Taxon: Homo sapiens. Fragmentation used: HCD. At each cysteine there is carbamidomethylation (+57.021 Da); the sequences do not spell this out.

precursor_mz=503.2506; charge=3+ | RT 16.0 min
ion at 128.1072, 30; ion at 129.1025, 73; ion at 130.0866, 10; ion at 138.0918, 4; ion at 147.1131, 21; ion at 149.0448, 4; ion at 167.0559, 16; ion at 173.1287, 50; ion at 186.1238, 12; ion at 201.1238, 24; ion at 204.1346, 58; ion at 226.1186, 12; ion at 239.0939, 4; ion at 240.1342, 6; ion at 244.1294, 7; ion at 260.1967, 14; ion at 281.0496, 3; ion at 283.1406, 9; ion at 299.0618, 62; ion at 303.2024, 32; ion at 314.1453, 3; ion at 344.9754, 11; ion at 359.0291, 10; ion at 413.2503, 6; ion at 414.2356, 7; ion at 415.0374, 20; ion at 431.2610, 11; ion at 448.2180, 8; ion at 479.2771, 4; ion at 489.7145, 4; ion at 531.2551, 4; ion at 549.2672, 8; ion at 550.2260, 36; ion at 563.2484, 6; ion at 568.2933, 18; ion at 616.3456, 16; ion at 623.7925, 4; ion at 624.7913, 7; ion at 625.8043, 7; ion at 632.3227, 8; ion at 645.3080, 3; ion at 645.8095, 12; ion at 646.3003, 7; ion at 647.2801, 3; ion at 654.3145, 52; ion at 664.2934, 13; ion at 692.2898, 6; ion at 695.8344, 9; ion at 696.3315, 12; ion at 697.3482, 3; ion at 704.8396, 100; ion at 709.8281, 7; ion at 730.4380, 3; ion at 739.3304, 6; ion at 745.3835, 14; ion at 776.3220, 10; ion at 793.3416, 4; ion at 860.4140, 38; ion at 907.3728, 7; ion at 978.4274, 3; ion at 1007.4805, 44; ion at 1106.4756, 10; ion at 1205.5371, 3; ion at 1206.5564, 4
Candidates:
1) VTGDKFDENAQVGK - near certain
Modified residues: none; Molecular formula: C64H102N18O24; Error: -1.0 ppm; From protein: Phosphoglycerate kinase 2 (PGK2, P07205); Position in protein: 287-300; Taxon: Homo sapiens; Neutral mass: 1506.730 Da; Residues whose order the peaks leave open: N9-A10
Ion assignments: [(147.1131, "y1"), (204.1346, "y2"), (303.2024, "y3"), (431.2610, "y4"), (616.3456, "y6"), (745.3835, "y7"), (860.4140, "y8"), (1007.4805, "y9"), (568.2933, "y10^2"), (625.8043, "y11^2"), (654.3145, "y12^2"), (704.8396, "y13^2"), (201.1238, "b2"), (1205.5371, "b11"), (129.1025, "y1-H2O"), (130.0866, "y1-NH3"), (186.1238, "y2-H2O"), (413.2503, "y4-H2O"), (414.2356, "y4-NH3"), (645.3080, "y12-H2O^2"), (645.8095, "y12-NH3^2"), (695.8344, "y13-H2O^2"), (696.3315, "y13-NH3^2"), (240.1342, "b3-H2O"), (173.1287, "a2"), (244.1294, "internal DK"), (314.1453, "internal NAQ"), (448.2180, "internal GDKF")]